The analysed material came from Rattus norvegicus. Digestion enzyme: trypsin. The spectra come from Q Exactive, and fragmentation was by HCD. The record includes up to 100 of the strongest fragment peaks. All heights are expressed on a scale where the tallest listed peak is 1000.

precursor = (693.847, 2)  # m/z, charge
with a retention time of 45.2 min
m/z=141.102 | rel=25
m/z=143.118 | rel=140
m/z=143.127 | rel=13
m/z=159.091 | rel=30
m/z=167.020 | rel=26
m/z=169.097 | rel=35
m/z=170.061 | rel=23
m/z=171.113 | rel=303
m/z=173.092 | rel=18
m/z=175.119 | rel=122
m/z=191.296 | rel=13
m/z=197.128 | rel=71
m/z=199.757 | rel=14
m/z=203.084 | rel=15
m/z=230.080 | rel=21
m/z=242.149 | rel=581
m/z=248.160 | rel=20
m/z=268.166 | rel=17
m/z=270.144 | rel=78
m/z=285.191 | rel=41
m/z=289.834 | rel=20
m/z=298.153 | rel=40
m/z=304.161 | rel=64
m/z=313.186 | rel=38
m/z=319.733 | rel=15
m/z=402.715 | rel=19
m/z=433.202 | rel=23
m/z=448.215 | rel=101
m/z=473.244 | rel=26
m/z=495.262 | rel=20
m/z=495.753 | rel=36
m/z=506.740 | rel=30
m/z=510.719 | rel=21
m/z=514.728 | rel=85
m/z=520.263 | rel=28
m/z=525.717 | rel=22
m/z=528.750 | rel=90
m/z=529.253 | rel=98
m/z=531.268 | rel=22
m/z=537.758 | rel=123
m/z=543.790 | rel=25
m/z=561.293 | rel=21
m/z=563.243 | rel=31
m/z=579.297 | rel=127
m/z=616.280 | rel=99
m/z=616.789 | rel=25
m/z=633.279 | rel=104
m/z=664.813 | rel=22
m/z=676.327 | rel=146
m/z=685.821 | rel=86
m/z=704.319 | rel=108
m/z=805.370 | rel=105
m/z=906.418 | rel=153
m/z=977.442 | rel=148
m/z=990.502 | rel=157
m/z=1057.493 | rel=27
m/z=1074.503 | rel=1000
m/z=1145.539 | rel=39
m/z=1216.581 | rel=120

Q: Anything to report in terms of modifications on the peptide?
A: Modifications to report: none.

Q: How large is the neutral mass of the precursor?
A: Subtract 1.00728 from the m/z and multiply the result by 2: 1385.679 Da.

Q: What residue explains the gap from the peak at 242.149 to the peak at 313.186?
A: The observed gap, 71.037, agrees with the residue mass of alanine (A), 71.037.

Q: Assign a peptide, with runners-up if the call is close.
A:
- AVAAPATTAAEEER (prob. 99%)

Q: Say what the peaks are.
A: 1074.503 -> y10 | 242.149 -> b3 | 171.113 -> b2 | 906.418 -> y8 | 977.442 -> y9 | 143.118 -> a2 | 537.758 -> y10^2 | 175.119 -> y1 | 1216.581 -> y12 | 704.319 -> y6 | 805.370 -> y7 | 633.279 -> y5 | 529.253 -> y10-H2O^2 M+1 | 528.750 -> y10-H2O^2 | 270.144 -> int(PAT) | 304.161 -> y2 | 285.191 -> a4 | 1145.539 -> y11 | 313.186 -> b4 | 169.097 -> int(AP) | 141.102 -> int(AP-CO) | 433.202 -> y3 | 173.092 -> int(AT)